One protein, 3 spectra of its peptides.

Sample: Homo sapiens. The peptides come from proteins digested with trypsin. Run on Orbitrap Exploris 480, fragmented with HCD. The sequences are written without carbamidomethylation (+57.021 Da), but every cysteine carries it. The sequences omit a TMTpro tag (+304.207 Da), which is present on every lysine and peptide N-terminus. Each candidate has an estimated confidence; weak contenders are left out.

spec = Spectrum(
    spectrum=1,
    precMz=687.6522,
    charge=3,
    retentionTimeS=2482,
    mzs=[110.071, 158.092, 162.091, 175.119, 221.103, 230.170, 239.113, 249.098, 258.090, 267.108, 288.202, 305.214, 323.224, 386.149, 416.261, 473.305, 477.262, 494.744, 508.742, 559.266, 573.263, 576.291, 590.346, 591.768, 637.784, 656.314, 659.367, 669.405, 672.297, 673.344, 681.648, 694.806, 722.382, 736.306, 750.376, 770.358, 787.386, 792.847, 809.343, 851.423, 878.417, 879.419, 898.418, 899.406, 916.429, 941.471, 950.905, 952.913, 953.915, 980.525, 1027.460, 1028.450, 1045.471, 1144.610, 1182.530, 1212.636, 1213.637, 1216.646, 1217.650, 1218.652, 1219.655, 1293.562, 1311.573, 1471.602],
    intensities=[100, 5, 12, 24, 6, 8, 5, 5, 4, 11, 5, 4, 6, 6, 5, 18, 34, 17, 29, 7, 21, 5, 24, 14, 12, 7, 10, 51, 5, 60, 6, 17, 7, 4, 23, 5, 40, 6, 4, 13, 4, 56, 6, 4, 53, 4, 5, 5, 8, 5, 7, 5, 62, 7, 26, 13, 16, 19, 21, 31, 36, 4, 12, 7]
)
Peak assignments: 175.12 = y1; 288.20 = y2; 416.26 = y3; 576.29 = y4; 673.34 = y5; 787.39 = y6; 916.43 = y7; 1045.47 = y8; 1182.53 = y9; 591.77 = y9++; 1311.57 = y10; 1471.60 = y11; 736.31 = y11++; 792.85 = y12++; 477.26 = b2; 590.35 = b3; 750.38 = b4; 879.42 = b5; 508.74 = b6++; 573.26 = b7++; 637.78 = b8++; 694.81 = b9++; 158.09 = y1-NH3; 559.27 = y4-NH3; 656.31 = y5-NH3; 770.36 = y6-NH3; 898.42 = y7-H2O; 899.41 = y7-NH3; 1027.46 = y8-H2O; 1028.45 = y8-NH3; 1293.56 = y10-H2O; 722.38 = a4; 851.42 = a5; 681.65 = precursor-H2O+++; 239.11 = int(EH-CO); 249.10 = int(EH-H2O); 258.09 = int(PC); 267.11 = int(EH); 386.15 = int(PCQ); 110.07 = immonium H; 305.21 = cleaved tag
Rank 1: GDLCEHEENPCQLR
Certainty: secure

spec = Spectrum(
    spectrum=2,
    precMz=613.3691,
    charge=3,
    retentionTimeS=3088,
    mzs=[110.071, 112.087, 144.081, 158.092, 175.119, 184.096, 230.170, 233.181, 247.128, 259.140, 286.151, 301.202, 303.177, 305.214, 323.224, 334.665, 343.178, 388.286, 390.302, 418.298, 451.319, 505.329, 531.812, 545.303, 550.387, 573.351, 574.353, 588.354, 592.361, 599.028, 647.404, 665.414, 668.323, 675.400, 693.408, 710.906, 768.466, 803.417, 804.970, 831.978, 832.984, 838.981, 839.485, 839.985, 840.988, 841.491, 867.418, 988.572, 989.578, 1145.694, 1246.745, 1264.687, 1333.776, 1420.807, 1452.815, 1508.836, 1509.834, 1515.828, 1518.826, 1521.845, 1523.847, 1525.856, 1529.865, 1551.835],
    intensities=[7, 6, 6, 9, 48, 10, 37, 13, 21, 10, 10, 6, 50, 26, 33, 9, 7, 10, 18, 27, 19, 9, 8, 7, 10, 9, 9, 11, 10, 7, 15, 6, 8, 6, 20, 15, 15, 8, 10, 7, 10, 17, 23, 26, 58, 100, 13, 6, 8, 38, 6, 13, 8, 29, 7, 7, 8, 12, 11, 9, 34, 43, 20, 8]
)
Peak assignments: 175.12 = y1; 303.18 = y2; 545.30 = y4; 1145.69 = y7; 573.35 = y7++; 1246.75 = y8; 1333.78 = y9; 1420.81 = y10; 710.91 = y10++; 418.30 = b1; 505.33 = b2; 592.36 = b3; 693.41 = b4; 647.40 = b7++; 768.47 = b9++; 158.09 = y1-NH3; 286.15 = y2-NH3; 574.35 = b3-H2O; 675.40 = b4-H2O; 390.30 = a1; 665.41 = a4; 112.09 = immonium R-NH3; 305.21 = cleaved tag
Rank 1: ISSTPAKLEQR
Certainty: secure

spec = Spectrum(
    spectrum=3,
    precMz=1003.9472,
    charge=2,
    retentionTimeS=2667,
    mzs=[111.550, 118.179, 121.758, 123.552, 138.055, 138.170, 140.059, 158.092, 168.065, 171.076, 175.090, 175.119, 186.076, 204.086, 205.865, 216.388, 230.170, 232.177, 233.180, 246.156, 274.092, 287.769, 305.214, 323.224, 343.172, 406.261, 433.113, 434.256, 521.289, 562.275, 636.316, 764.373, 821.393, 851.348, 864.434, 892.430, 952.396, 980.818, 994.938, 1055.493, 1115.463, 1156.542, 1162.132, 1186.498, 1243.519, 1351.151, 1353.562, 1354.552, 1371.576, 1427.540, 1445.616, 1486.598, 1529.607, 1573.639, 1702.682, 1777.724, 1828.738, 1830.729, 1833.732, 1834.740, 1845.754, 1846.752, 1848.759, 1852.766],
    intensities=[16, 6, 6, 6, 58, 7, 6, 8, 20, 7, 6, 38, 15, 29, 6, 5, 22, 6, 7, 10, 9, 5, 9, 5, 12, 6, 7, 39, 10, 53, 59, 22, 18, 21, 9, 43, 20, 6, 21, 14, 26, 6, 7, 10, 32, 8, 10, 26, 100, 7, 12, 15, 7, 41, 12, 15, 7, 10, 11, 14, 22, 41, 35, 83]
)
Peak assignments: 175.12 = y1; 246.16 = y2; 562.28 = y5; 851.35 = y7; 952.40 = y8; 1115.46 = y9; 1186.50 = y10; 1243.52 = y11; 1371.58 = y12; 1486.60 = y13; 1573.64 = y14; 434.26 = b1; 521.29 = b2; 636.32 = b3; 764.37 = b4; 821.39 = b5; 892.43 = b6; 1055.49 = b7; 1156.54 = b8; 1445.62 = b10; 158.09 = y1-NH3; 343.17 = y3-NH3; 1353.56 = y12-H2O; 1354.55 = y12-NH3; 406.26 = a1; 864.43 = a6; 994.94 = precursor-H2O++; 305.21 = cleaved tag
Rank 1: ESDQGAYTCEAMNAR
Certainty: secure

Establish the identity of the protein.
Basement membrane-specific heparan sulfate proteoglycan core protein (HSPG2, P98160).